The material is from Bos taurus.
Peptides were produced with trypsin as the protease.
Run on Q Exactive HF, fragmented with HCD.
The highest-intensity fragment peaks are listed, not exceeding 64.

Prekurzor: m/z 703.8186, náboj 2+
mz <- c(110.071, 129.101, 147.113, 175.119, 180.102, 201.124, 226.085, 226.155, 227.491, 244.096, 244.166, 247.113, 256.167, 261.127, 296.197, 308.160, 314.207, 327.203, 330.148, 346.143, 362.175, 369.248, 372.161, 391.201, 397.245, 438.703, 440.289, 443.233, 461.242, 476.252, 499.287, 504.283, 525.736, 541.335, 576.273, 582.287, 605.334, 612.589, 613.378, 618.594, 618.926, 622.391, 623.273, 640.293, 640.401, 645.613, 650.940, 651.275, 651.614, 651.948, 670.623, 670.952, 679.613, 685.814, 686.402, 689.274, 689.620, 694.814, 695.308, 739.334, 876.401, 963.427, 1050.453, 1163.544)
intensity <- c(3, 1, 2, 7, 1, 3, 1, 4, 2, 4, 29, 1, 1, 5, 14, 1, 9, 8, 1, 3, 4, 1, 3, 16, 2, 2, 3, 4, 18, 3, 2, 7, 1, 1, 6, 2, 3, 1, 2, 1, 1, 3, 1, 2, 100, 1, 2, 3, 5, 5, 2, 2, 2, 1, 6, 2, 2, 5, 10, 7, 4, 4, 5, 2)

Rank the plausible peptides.
QDLSSHYGQTDR, probability 99%

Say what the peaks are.
y1 +R (175.12); y3 +TD (391.20); y5 +GQ (576.27); y6 +Y (739.33); y7 +H (876.40); y7++ (438.70); y8 +S (963.43); y9 +S (1050.45); y9++ (525.74); y10 +L (1163.54); y10++ (582.29); b2 +QD (244.10); b2-H2O (226.09); b6-NH3 (651.28); precursor-H2O++ (694.81); precursor-NH3++ (695.31); immonium H (110.07)